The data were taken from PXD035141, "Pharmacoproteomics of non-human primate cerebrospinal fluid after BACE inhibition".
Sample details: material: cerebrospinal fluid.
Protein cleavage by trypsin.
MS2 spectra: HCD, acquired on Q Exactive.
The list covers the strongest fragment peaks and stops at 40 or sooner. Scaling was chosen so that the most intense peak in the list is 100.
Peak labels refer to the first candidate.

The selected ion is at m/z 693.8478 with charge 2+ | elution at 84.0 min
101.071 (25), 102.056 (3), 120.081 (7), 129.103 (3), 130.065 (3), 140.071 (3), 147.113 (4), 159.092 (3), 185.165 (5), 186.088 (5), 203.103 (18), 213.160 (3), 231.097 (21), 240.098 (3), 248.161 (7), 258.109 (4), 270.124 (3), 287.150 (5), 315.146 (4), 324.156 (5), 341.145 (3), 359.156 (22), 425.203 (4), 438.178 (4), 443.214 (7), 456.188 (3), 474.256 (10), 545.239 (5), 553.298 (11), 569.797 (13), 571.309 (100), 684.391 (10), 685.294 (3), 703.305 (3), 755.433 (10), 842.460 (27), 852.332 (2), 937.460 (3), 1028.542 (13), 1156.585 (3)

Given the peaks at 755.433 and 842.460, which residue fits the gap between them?
Gap of 87.027 observed, consistent with residue mass 87.032 for serine (S).

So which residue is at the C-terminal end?
K, that is, lysine.

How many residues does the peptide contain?
Residue count: 12.

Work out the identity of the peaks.
147.11 = y1 | 248.16 = y2 | 474.26 = y4 | 571.31 = y5 | 684.39 = y6 | 755.43 = y7 | 842.46 = y8 | 1028.54 = y9 | 231.10 = b2 | 359.16 = b3 | 545.24 = b4 | 703.31 = b6 | 129.10 = y1-H2O | 553.30 = y5-H2O | 569.80 = y10-H2O++ | 341.15 = b3-H2O | 685.29 = b6-H2O | 203.10 = a2 | 240.10 = int. EQ-H2O | 258.11 = int. EQ | 287.15 = int. QW-CO | 315.15 = int. QW | 324.16 = int. PPE | 425.20 = int. PPET | 101.07 = Imm-Q | 102.06 = Imm-E | 159.09 = Imm-W

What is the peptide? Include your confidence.
TEQWSALPPETK - high, 99%

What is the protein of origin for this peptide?
Complement C4-B preproprotein (C4B, H9YW54), residues 1031 to 1042; the same sequence is also encoded elsewhere (other genes: 4).

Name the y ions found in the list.
y1, y2, y4, y5, y6, y7, y8 and y9.

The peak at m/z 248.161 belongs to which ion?
The m/z 248.161 peak is y2, meaning the last 2 residues (TK), charge 1+.

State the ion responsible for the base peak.
Assignment for m/z 571.309: y5, i.e. the last 5 residues (PPETK), charge 1+.